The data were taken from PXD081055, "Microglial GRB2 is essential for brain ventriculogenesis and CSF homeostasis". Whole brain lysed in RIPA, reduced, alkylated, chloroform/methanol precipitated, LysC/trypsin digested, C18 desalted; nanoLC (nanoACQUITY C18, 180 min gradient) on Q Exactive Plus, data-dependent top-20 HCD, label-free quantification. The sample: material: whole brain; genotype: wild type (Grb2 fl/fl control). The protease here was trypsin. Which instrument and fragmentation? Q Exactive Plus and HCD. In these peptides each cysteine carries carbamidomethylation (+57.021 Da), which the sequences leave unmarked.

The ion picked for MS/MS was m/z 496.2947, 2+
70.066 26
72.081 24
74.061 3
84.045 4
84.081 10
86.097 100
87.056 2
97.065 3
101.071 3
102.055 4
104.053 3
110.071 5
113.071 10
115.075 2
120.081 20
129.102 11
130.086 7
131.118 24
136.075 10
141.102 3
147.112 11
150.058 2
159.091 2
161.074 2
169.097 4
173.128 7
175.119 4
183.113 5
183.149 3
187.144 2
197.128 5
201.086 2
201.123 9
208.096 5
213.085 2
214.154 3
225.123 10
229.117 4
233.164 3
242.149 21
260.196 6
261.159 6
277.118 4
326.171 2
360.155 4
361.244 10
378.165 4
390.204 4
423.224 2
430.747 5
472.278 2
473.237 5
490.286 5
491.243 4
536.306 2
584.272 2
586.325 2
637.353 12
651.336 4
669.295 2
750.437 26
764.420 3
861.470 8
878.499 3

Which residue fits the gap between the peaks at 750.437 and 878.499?
Delta = 128.062; match: glutamine (Q) (residue mass 128.059).

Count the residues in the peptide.
8 residues.

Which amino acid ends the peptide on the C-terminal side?
K (lysine).

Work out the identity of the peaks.
147.112 is y1 | 260.196 is y2 | 361.244 is y3 | 490.286 is y4 | 637.353 is y5 | 750.437 is y6 | 878.499 is y7 | 242.149 is b2 | 129.102 is y1-H2O | 130.086 is y1-NH3 | 472.278 is y4-H2O | 861.470 is y7-NH3 | 430.747 is y7-H2O^2 | 225.123 is b2-NH3 | 214.154 is a2 | 233.164 is int. LF-CO | 261.159 is int. LF | 277.118 is int. FE | 360.155 is int. FET-H2O | 378.165 is int. FET | 390.204 is int. LFE | 74.061 is immonium T | 84.045 is immonium E-H2O | 84.081 is immonium K-NH3 | 86.097 is immonium L/I | 101.071 is immonium Q | 102.055 is immonium E | 120.081 is immonium F

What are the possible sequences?
LQLFETLK (very strong, 99%)

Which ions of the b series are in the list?
b2.

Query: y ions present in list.
y1, y2, y3, y4, y5, y6 and y7.

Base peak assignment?
m/z 86.097 is due to immonium L/I, that is, the immonium ion of leucine or isoleucine.

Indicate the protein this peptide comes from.
Threonine--tRNA ligase 2, cytoplasmic (Tars3, Q8BLY2), residues 124 to 131.